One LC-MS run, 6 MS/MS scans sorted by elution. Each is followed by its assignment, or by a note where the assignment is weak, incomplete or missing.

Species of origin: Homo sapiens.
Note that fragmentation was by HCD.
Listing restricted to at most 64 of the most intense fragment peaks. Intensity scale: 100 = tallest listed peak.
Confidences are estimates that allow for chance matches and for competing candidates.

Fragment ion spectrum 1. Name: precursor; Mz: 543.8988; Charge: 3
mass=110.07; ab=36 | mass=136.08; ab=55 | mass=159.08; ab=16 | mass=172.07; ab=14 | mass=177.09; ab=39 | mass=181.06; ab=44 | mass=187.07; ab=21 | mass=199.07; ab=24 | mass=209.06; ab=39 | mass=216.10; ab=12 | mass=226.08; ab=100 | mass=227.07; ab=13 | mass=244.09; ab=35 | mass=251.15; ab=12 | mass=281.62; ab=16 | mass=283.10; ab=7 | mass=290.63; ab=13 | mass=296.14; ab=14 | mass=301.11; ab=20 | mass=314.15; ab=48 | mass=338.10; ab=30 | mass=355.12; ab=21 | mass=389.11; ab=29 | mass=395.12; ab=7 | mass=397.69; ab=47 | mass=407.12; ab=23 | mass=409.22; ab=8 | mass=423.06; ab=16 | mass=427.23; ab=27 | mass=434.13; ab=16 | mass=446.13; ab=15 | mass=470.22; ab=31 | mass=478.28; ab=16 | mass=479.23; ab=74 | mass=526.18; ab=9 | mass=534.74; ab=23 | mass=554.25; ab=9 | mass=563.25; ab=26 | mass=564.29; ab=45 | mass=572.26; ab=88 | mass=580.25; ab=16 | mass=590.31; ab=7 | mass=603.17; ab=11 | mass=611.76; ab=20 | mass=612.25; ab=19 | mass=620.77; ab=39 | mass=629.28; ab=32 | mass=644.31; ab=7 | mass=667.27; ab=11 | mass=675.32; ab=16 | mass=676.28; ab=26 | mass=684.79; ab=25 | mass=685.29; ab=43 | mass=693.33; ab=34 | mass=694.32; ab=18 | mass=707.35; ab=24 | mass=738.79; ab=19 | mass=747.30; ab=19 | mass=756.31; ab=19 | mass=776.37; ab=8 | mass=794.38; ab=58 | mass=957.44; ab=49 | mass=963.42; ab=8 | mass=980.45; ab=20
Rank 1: ENENGEYTEHLHSA [very high, 99%]
Explained intensity: 67%
Protein match: Alpha-globin transcription factor CP2 (TFCP2, Q12800)
Protein positions: 218-231
Labelled peaks: 226.08 = b2-H2O; 572.26 = y10++; 479.23 = y8++; 794.38 = y7; 136.08 = imm. Y; 957.44 = y8; 314.15 = y3; 397.69 = y7++; 564.29 = y5; 685.29 = y12-NH3++; 177.09 = y2; 620.77 = y11-NH3++; 110.07 = imm. H; 244.09 = b2; 693.33 = y6; 629.28 = y11++; 470.22 = y8-H2O++; 427.23 = y4; 563.25 = y10-H2O++; 684.79 = y12-H2O++; 534.74 = y9-H2O++; 187.07 = internal-GE; 355.12 = b3-H2O; 301.11 = internal-ENG; 159.08 = y2-H2O; 675.32 = y6-H2O; 296.14 = y3-H2O; 172.07 = internal-NG; 227.07 = b2-NH3; 216.10 = a2; 251.15 = internal-HL; 776.37 = y7-H2O; 409.22 = y4-H2O; 283.10 = internal-ENG-H2O

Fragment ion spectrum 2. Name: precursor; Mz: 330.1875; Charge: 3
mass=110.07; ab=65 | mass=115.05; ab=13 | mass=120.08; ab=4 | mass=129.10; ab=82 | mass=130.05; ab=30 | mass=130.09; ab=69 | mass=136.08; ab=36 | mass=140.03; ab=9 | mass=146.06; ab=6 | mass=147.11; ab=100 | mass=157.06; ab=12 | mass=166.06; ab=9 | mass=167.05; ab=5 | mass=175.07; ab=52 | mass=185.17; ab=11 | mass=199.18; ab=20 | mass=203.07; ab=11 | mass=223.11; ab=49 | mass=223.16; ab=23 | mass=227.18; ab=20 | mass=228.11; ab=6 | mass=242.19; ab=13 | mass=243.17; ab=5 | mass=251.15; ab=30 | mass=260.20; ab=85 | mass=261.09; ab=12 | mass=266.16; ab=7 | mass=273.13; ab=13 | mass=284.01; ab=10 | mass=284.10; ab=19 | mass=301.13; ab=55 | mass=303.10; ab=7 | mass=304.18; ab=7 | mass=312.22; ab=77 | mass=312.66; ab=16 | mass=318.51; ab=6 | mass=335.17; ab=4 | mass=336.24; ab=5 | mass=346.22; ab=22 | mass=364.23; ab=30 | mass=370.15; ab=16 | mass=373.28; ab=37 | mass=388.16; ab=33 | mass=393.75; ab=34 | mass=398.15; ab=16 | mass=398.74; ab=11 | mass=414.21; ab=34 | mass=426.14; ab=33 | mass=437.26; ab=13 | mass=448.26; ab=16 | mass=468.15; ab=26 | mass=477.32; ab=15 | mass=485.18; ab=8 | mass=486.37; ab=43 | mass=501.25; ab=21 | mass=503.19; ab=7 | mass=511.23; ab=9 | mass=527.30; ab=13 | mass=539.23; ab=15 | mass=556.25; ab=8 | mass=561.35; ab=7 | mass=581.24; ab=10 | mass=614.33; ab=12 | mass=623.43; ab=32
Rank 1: DSYHIILK [very high, 99%]
Explained intensity: 72%
Protein match: Alpha-globin transcription factor CP2 (TFCP2, Q12800)
Protein positions: 495-502
Labelled peaks: 147.11 = y1; 260.20 = y2; 129.10 = y1-H2O; 312.22 = y5++; 130.09 = y1-NH3; 110.07 = imm. H; 301.13 = internal-YH; 175.07 = a2; 486.37 = y4; 373.28 = y3; 136.08 = imm. Y; 393.75 = y6++; 414.21 = internal-YHI; 388.16 = internal-SYH; 623.43 = y5; 251.15 = internal-HI; 364.23 = internal-HII; 223.16 = internal-HI-CO; 501.25 = internal-SYHI; 199.18 = internal-II-CO; 227.18 = internal-II; 370.15 = internal-SYH-H2O; 477.32 = internal-HIIL; 242.19 = y2-H2O; 527.30 = internal-YHII; 437.26 = y7++; 273.13 = internal-YH-CO; 203.07 = b2; 485.18 = b4-H2O; 503.19 = b4; 243.17 = y2-NH3

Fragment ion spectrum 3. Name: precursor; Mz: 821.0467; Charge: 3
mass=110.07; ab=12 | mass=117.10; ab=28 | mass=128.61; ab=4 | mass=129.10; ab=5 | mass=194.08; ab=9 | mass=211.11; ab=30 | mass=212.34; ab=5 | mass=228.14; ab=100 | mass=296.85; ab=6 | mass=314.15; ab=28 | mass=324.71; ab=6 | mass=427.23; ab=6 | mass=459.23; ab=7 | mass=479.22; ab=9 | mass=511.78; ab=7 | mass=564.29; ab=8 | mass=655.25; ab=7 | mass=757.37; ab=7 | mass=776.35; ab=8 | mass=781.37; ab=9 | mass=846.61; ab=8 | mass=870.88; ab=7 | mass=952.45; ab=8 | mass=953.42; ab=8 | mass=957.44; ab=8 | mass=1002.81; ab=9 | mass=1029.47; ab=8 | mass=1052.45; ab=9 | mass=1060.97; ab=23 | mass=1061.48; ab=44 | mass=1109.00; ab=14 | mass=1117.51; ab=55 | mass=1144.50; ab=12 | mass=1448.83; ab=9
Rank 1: VQIDTFKQNEN[Deamidated]GEYTEHLHSA [moderate, 65%] or VQIDTFKQN[Deamidated]ENGEYTEHLHSA [very low, 15%] or VQIDTFKQ[Deamidated]NENGEYTEHLHSA [very low, 10%]
The doubt is over which residue is modified.
Protein match: Transcription factor CP2-like protein 1 (TFCP2L1, Q9NZI6)
Protein positions: 191-211
Labelled peaks, taking the likeliest candidate: 228.14 = b2; 1117.51 = y19++; 1061.48 = y18++ M+1; 211.11 = b2-NH3; 314.15 = y3; 1060.97 = y18++; 1109.00 = y19-NH3++; 110.07 = imm. H; 479.22 = y8++; 1052.45 = y18-NH3++; 957.44 = y8; 564.29 = y5; 870.88 = y15-NH3++; 427.23 = y4

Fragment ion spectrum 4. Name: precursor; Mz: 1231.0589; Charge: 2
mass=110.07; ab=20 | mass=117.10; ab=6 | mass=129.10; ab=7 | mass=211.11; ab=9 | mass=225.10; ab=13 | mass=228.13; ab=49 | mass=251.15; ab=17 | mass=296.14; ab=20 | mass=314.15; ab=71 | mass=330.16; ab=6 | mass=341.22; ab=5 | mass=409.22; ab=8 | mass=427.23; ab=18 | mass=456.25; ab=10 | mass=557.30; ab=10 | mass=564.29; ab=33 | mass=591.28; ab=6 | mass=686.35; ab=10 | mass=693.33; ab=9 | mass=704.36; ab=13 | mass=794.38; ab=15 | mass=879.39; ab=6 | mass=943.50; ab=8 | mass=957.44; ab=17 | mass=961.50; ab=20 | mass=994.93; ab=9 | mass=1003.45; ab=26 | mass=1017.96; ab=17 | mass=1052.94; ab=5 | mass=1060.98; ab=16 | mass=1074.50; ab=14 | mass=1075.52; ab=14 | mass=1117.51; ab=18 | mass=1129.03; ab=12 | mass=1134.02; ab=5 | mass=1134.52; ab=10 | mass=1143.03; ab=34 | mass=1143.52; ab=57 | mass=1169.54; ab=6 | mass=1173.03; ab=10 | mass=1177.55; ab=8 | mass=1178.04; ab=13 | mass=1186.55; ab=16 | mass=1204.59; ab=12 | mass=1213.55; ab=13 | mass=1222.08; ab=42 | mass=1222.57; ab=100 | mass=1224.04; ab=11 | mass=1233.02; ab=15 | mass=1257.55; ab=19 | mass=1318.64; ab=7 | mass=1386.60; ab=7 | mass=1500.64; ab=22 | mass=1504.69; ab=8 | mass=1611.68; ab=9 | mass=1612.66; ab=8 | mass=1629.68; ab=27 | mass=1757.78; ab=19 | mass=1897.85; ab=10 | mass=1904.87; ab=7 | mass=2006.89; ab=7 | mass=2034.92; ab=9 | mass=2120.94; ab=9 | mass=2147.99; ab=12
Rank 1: VQIDTFKQ[Deamidated]NENGEYTEHLHSA [high, 90%]
Explained intensity: 83%
Protein match: Transcription factor CP2-like protein 1 (TFCP2L1, Q9NZI6)
Protein positions: 191-211
Labelled peaks: 1222.57 = prec-NH3++; 314.15 = y3; 1143.52 = b19++ M+1; 228.13 = b2; 1143.03 = b19++; 564.29 = y5; 1629.68 = y14; 1003.45 = y17++; 1500.64 = y13; 296.14 = y3-H2O; 110.07 = imm. H; 961.50 = b8; 1757.78 = y15; 1257.55 = y11; 1117.51 = y19++; 427.23 = y4; 251.15 = internal-HL; 1017.96 = b17++; 957.44 = y8; 1186.55 = b20++; 794.38 = y7; 1074.50 = b18++; 704.36 = b6; 225.10 = internal-HS; 1178.04 = b20-NH3++; 2147.99 = b18; 1204.59 = b10; 557.30 = b5; 686.35 = b6-H2O; 1897.85 = b16; 456.25 = b4; 1134.52 = b19-NH3++; 1173.03 = y20-NH3++; 2034.92 = b17; 211.11 = b2-NH3; 693.33 = y6; 1611.68 = y14-H2O; 994.93 = y17-NH3++; 1504.69 = b13; 943.50 = b8-H2O; 1612.66 = y14-NH3; 1177.55 = b20-H2O++; 409.22 = y4-H2O; 1386.60 = y12; 1318.64 = b11; 330.16 = internal-IDT; 879.39 = y15++; 341.22 = b3; 1134.02 = b19-H2O++

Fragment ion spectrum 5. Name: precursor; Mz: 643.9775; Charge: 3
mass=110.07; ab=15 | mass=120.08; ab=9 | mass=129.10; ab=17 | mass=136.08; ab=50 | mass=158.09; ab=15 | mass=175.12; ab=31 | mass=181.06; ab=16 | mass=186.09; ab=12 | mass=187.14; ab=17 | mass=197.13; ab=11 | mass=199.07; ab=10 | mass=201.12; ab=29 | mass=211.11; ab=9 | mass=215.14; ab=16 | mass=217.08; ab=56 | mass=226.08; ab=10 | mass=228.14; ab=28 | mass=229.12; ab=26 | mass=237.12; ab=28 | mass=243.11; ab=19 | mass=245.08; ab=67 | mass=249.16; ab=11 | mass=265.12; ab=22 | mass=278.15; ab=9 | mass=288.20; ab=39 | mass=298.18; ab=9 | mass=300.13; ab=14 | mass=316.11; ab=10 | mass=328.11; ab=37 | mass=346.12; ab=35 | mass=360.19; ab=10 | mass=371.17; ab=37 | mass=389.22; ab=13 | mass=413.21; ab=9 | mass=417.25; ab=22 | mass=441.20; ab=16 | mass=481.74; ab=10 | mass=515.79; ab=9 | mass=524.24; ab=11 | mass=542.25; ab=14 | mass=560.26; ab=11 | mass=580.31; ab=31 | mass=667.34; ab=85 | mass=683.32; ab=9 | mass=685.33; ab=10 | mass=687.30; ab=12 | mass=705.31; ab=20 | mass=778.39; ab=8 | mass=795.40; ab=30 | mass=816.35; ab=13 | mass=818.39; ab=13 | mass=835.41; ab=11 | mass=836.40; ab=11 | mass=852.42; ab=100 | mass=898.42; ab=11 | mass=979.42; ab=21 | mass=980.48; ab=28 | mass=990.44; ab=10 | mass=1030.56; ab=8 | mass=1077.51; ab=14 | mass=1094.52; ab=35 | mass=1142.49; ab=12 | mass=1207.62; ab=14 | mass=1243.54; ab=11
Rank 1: DETLTYLNQGQSYEIR [very high, 99%]
Explained intensity: 70%
Labelled peaks: 852.42 = y7; 667.34 = y5; 245.08 = b2; 217.08 = a2; 136.08 = imm. Y; 288.20 = y2; 328.11 = b3-H2O; 346.12 = b3; 1094.52 = y9; 175.12 = y1; 580.31 = y4; 795.40 = y6; 980.48 = y8; 237.12 = internal-TY-CO; 228.14 = internal-LN; 265.12 = internal-TY; 417.25 = y3; 705.31 = b6-H2O; 243.11 = internal-NQ; 187.14 = internal-TL-CO; 215.14 = internal-TL; 441.20 = b4-H2O; 158.09 = y1-NH3; 300.13 = internal-NQG; 542.25 = b5-H2O; 1207.62 = y10; 1077.51 = y9-NH3; 818.39 = b7-H2O; 186.09 = internal-QG; 836.40 = b7; 197.13 = internal-TL-H2O; 560.26 = b5; 481.74 = y8-H2O++

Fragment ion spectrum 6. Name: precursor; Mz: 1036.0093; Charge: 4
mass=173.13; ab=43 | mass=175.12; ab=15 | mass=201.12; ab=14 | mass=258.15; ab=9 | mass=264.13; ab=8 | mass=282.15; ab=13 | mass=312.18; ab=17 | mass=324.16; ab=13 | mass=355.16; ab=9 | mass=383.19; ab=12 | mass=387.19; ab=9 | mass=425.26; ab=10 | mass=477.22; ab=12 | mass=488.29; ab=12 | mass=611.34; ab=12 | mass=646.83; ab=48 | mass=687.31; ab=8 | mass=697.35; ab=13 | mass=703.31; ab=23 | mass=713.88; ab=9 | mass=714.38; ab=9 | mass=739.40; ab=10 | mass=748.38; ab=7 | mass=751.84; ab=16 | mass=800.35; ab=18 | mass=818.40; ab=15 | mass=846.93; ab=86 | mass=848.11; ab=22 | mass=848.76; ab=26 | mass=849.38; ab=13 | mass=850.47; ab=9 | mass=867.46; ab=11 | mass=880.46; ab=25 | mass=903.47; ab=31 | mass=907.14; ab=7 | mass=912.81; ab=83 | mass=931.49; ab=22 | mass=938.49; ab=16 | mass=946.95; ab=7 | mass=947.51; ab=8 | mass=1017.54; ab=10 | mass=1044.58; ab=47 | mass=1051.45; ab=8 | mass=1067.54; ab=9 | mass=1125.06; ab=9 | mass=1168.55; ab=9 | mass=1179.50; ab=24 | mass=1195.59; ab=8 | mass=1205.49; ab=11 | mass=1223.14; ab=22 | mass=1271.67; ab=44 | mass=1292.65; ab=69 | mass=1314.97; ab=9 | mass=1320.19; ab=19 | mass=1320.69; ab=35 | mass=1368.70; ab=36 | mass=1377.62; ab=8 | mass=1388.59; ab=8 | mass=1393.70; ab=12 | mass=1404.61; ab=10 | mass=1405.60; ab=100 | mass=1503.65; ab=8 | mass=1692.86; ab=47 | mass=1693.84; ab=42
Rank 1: SLGEGN[Deamidated]GSPNHQPEPPPPVTDNLLPTTTPQEAQQWLHR [low, 55%] or SLGEGNGSPN[Deamidated]HQPEPPPPVTDNLLPTTTPQEAQQWLHR [very low, 35%] or SLGEGNGSPNHQ[Deamidated]PEPPPPVTDNLLPTTTPQEAQQWLHR [very low, 5%]
The doubt is over which residue is modified.
Protein match: Alpha-globin transcription factor CP2 (TFCP2, Q12800)
Protein positions: 302-339
Labelled peaks, taking the likeliest candidate: 1405.60 = b14; 846.93 = y14++; 912.81 = y24+++; 1292.65 = y10; 646.83 = y10++; 1692.86 = y14; 1271.67 = y22++; 173.13 = a2; 1368.70 = y24++; 1320.69 = y23++ M+1; 903.47 = y15++; 880.46 = y23+++; 1179.50 = b12; 703.31 = b14++; 848.11 = y22+++; 1223.14 = y21++; 1320.19 = y23++; 800.35 = b9; 312.18 = y2; 751.84 = b15++; 938.49 = y7; 175.12 = y1; 201.12 = b2; 324.16 = internal-PEP; 697.35 = y11++; 1393.70 = y11; 477.22 = internal-PNHQ; 488.29 = internal-PPPPV; 611.34 = y4; 867.46 = y6; 739.40 = y5; 425.26 = y3; 355.16 = internal-QPE; 1067.54 = y8; 1125.06 = y19++; 387.19 = b4; 258.15 = b3; 1168.55 = b23++; 1195.59 = y9; 1051.45 = b11; 1388.59 = b14-NH3; 946.95 = b19++